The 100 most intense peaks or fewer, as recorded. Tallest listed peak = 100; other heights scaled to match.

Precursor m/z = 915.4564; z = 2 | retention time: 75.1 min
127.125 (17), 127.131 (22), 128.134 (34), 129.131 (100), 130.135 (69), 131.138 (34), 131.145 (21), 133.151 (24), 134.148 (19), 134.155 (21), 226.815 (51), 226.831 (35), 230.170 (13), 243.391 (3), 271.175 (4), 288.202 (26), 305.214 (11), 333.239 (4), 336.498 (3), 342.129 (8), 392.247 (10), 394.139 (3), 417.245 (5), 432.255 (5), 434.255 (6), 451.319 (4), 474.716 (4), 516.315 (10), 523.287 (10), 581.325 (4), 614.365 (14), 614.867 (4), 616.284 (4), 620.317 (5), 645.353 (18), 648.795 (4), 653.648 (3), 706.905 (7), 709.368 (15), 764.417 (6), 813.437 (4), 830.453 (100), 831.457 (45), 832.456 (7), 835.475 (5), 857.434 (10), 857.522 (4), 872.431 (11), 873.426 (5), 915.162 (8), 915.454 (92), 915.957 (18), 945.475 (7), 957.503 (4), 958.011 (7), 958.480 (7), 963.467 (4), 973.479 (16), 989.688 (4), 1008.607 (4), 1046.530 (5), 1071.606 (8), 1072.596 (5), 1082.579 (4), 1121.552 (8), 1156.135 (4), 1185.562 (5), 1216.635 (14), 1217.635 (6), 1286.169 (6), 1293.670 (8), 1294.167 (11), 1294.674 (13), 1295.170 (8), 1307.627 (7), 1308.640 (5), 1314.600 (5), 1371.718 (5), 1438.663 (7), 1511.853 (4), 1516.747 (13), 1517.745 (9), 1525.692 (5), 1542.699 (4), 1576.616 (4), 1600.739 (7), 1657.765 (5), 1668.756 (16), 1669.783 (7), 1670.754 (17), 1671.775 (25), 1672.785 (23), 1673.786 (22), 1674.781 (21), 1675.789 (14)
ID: (tmtpro)-SMWYTPDEVEIR
Conf.: 0.99
Other candidates: none found
Modified residues: a TMTpro tag on the N-terminus
Chemical formula: C76[13C]7H125N17[15N]2O25S
Monoisotopic mass: 1828.8990 Da
Share of listed intensity explained: 50%
Cleavages seen: 9 of 11
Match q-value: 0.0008
From protein: LexA repressor (lexA, Q6MHM9)
Species: Bdellovibrio bacteriovorus
Stretches of unproven order: P6-D7, I11-R12
What each peak is: reporter ion at 127.125; reporter ion at 127.131; reporter ion at 128.134; reporter ion at 129.131; reporter ion at 130.135; reporter ion at 131.138; reporter ion at 131.145; reporter ion at 133.151; reporter ion at 134.148; reporter ion at 134.155; y2-NH3 at 271.175; y2 at 288.202; intact tag at 305.214; internal-PDE at 342.129; b1 at 392.247; y3 at 417.245; y4 at 516.315; b2 at 523.287; y5 at 645.353; b3 at 709.368; y7 at 857.434; b4 at 872.431; parent 2+ at 915.454; parent 2+ isotope at 915.957; y8 at 958.480; b5 at 973.479; y9 at 1121.552; b7 at 1185.562; y10 at 1307.627; y10 isotope at 1308.640; b8 at 1314.600; y11 at 1438.663; b10 at 1542.699
Further peaks fit a co-eluting peptide: (tmtpro)-EFK(tmtpro)VDGQDGITDPIGMSGIR, 3+, precursor 915.16. Ions: y4 at 432.255; b2 at 581.325; y6 at 620.317; y8 at 830.453; y10 at 1046.530; y12 at 1216.635; y15 at 1516.747

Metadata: The analysed material came from Bdellovibrio bacteriovorus HD100. Sample details: strain: HD100 and K-12 MG1655; material: cell pellet; genotype: wild type; medium: Ca/HEPES buffer. Digestion was done with trypsin. MS instrument: Orbitrap Fusion Lumos.